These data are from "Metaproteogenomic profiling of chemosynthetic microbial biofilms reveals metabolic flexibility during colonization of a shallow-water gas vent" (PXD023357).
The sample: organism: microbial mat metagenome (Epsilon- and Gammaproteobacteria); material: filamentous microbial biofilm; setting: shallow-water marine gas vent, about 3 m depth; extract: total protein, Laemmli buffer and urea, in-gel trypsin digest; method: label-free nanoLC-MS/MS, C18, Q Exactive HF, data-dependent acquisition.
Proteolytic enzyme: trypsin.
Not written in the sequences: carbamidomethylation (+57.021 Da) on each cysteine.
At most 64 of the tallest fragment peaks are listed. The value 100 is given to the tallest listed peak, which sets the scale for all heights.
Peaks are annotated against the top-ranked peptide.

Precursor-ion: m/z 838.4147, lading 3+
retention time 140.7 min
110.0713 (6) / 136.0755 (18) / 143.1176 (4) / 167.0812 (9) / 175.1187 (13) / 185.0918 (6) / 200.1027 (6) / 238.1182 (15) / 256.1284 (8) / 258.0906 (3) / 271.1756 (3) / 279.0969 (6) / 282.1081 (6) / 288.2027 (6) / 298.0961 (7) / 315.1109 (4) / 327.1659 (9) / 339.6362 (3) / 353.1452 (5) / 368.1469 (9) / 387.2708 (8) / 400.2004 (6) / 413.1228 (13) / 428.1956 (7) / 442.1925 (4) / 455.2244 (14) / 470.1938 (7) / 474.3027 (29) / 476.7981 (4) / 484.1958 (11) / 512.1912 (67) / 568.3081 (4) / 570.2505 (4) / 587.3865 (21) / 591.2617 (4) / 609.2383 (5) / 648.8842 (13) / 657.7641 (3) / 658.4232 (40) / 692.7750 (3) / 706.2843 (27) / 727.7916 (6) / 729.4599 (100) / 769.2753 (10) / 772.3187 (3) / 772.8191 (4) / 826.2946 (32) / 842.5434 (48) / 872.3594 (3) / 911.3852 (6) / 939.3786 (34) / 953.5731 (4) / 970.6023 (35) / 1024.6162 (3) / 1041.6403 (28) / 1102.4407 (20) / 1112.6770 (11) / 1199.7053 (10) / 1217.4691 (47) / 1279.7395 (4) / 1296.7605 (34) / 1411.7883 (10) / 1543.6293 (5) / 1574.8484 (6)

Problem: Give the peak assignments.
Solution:
175.1187,y1 +R
288.2027,y2 +I
387.2708,y3 +V
474.3027,y4 +S
587.3865,y5 +L
658.4232,y6 +A
729.4599,y7 +A
842.5434,y8 +I
970.6023,y9 +Q
1041.6403,y10 +A
1112.6770,y11 +A
1199.7053,y12 +S
1296.7605,y13 +P
648.8842,y13++
1411.7883,y14 +D
1574.8484,y15 +Y
298.0961,b2 +HC
413.1228,b3 +D
512.1912,b4 +V
609.2383,b5 +P
769.2753,b6 +C
826.2946,b7 +G
939.3786,b8 +I
470.1938,b8++
1102.4407,b9 +Y
1217.4691,b10 +D
657.7641,b11++ +P
1543.6293,b14 +SAA
772.3187,b14++
271.1756,y2-NH3
953.5731,y9-NH3
476.7981,y9-H2O++
1024.6162,y10-NH3
1279.7395,y13-NH3
727.7916,b13-H2O++
484.1958,a4
911.3852,a8
167.0812,int(PS-H2O)
185.0918,int(PS)
200.1027,int(AQ)
238.1182,int(PSA-H2O)
256.1284,int(PSA)
258.0906,int(PC)
279.0969,int(YD)
315.1109,int(PCG)
327.1659,int(PSAA)
428.1956,int(PCGI)
455.2244,int(PSAAQ)
568.3081,int(PSAAQI)
591.2617,int(PCGIY)
706.2843,int(PCGIYD)
110.0713,imm. H
136.0755,imm. Y
772.8191,b14++ isotope

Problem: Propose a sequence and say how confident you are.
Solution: HCDVPCGIYDPSAAQIAALSVIR
Confidence: secure